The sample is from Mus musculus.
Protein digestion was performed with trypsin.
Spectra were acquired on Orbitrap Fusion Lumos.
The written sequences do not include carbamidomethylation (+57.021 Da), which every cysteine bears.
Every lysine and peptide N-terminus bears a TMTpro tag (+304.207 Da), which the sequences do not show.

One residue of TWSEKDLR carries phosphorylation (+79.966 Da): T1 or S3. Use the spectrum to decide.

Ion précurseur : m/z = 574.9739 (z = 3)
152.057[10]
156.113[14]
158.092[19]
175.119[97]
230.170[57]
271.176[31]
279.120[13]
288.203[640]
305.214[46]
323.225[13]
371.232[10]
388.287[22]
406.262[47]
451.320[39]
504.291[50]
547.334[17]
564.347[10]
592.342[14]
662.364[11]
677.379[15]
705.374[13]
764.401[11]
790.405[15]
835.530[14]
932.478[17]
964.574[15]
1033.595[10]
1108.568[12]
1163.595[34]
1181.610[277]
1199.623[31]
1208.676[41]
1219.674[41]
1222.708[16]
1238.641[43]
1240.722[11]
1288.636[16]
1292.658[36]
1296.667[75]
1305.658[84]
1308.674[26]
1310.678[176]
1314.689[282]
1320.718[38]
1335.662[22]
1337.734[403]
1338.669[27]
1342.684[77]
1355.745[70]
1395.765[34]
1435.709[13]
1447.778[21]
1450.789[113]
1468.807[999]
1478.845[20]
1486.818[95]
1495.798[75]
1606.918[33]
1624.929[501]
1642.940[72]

The observation of b1 at 406.262 and b2 at 592.342 is consistent with S3 and inconsistent with T1. The modified residue is S3: TWS[+79.9663]EKDLR.

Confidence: 99%
Peak annotations: 288.203 (y2), 1337.734 (b6-H3PO4), 175.119 (y1), 406.262 (b1), 305.214 (intact tag), 1219.674 (y7-H3PO4), 271.176 (y2-NH3), 158.092 (y1-NH3), 1222.708 (b5-H3PO4), 790.405 (b4-H3PO4), 677.379 (internal EKD), 964.574 (y5), 592.342 (b2), 835.530 (y4), 1435.709 (b6), 564.347 (a2), 1033.595 (y6-H3PO4)